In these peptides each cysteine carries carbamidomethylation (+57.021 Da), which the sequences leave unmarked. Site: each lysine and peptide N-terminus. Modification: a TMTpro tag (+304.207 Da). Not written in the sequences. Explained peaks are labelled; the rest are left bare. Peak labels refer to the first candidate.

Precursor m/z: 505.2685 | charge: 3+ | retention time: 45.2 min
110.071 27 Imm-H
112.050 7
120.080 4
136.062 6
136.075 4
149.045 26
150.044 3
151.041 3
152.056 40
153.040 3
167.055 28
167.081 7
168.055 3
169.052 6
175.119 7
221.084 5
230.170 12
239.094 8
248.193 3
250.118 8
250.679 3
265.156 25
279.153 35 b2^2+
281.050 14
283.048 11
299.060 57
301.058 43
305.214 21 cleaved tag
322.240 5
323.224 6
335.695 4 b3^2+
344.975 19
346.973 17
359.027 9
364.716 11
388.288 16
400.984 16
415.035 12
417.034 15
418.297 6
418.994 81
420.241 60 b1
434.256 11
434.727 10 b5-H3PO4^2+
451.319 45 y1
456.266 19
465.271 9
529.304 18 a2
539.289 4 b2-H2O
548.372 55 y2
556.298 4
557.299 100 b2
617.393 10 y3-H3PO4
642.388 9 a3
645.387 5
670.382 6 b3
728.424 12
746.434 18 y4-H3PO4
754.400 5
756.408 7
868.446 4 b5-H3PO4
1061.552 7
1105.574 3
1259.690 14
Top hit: DHIES(+79.97)PK, 0.99
Elemental formula: C51[13C]14H107N12[15N]4O22P
Error: +0.1 ppm
Bond coverage: 5 of 6
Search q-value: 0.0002
Protein: Calmodulin-regulated spectrin-associated protein 2 (Camsap2, Q8C1B1)
Protein positions: 1244-1250
Measured neutral mass: 1512.784 Da

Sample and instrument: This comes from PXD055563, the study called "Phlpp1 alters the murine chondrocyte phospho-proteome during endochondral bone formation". The sample was obtained from Mus musculus. Sample conditions: material: chondrocytes; extract: phosphopeptide enriched (Fe-NTA); fraction: 01. Enzyme used for proteolysis: trypsin. Spectrometer: Orbitrap Fusion Lumos.